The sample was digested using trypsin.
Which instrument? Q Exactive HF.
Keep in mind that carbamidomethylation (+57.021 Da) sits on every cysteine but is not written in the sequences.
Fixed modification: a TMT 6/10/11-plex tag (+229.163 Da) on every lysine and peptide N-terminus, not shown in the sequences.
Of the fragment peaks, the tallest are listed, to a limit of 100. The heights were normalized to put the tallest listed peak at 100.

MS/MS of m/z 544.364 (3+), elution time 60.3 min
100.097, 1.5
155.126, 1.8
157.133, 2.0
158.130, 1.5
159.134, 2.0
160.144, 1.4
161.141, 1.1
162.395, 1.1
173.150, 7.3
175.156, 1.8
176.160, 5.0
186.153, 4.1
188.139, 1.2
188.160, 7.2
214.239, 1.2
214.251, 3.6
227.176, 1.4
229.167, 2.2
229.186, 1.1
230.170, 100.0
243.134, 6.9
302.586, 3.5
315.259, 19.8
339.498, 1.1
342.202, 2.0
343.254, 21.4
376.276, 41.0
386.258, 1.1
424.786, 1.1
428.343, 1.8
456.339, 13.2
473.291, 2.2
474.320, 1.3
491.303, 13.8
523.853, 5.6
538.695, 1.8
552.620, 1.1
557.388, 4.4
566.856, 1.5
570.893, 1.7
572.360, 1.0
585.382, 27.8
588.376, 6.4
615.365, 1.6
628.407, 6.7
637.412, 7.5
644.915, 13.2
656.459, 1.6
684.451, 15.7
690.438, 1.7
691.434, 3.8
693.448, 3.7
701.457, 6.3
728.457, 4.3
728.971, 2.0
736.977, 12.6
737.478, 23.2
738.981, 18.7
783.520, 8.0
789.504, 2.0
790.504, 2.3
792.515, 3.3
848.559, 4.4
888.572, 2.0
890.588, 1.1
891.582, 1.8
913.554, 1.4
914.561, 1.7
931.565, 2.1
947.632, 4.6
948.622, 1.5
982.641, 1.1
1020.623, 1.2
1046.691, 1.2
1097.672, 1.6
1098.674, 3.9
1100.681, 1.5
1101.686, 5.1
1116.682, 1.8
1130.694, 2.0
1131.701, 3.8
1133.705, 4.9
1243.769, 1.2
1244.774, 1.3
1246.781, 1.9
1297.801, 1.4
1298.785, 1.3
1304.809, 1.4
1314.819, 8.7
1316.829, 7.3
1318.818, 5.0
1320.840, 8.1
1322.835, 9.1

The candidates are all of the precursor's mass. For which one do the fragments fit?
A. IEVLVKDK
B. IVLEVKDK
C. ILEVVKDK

C
How many b and y ions match? 12 for A, 12 for B and 17 for C.

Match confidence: 99%
Assigned peaks: tag ion = 230.170 | y1 = 376.276 | b3 = 585.382 | b1 = 343.254 | a1 = 315.259 | b4 = 684.451 | y2 = 491.303 | y7^2 = 644.915 | b2 = 456.339 | b5 = 783.520 | b7^2 = 628.407 | y6^2 = 588.376 | y5^2 = 523.853 | y4 = 947.632 | a3 = 557.388 | y3 = 848.559 | y2-H2O = 473.291 | internal LEV = 342.202 | a2 = 428.343 | b6^2 = 570.893 | a4 = 656.459 | y4^2 = 474.320 | y5 = 1046.691 | y3^2 = 424.786 | internal VKD = 572.360